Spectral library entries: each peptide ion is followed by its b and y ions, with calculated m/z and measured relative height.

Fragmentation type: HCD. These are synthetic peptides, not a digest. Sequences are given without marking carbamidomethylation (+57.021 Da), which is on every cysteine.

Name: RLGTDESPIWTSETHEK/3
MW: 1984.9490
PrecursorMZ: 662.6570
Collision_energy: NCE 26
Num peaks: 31
147.113 5 y1
276.155 5 y2
336.669 1 b6++
365.672 1 y6++
380.185 9 b7++
413.214 7 y3
416.196 11 y7++
428.262 2 b4
428.712 29 b8++
485.254 5 b9++
509.235 32 y8++
514.262 11 y4
543.289 10 b5
578.293 22 b10++
614.304 31 y10++
628.817 8 b11++
643.305 13 y5
657.820 4 y11++
672.331 19 b6
730.337 54 y6
759.363 90 b7
831.384 84 y7
855.908 2 b15++
856.416 4 b8
920.429 7 b16++
969.500 100 b9
1017.464 81 y8
1130.548 11 y9
1155.579 8 b10
1227.600 6 y10
1256.627 1 b11

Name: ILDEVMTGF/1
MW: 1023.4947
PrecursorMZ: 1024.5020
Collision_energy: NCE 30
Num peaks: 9
166.086 7 y1
223.108 9 y2
227.175 33 b2
324.155 24 y3
342.202 72 b3
455.196 13 y4
471.245 100 b4
570.313 48 b5
701.354 13 b6

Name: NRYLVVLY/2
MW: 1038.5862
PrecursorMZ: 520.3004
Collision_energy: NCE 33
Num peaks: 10
182.081 37 y1
271.151 1 b2
274.153 1 b4++
295.165 19 y2
323.687 1 b5++
434.215 2 b3
547.299 13 b4
646.367 63 b5
745.436 100 b6
858.520 31 b7

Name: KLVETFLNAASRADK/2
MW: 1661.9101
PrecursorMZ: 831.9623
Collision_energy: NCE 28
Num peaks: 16
147.113 8 y1
341.255 17 b3
470.297 17 b4
571.345 8 b5
576.310 8 y5
647.347 17 y6
701.396 8 b13++
711.373 58 y13++
718.413 25 b6
758.910 83 b14++
767.915 100 y14++
945.511 42 y9
1092.580 33 y10
1193.627 42 y11
1322.670 42 y12
1421.738 25 y13

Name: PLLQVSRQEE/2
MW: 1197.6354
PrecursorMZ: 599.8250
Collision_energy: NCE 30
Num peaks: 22
148.060 10 y1
211.144 95 b2
277.103 1 y2
324.228 29 b3
397.748 2 b7++
405.162 2 y3
438.215 1 y7++
452.287 24 b4
461.777 5 b8++
494.757 4 y8++
526.298 21 b9++
551.355 9 b5
561.263 7 y4
638.387 2 b6
648.295 48 y5
747.363 55 y6
794.488 5 b7
875.422 70 y7
922.547 4 b8
988.506 100 y8
1051.589 2 b9
1101.590 23 y9

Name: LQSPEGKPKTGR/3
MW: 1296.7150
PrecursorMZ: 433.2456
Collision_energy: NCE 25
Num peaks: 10
242.150 17 b2
279.672 1 y5++
329.182 4 b3
372.230 4 y7++
436.751 2 y8++
485.277 28 y9++
528.793 100 y10++
558.336 8 y5
592.823 10 y11++
743.452 2 y7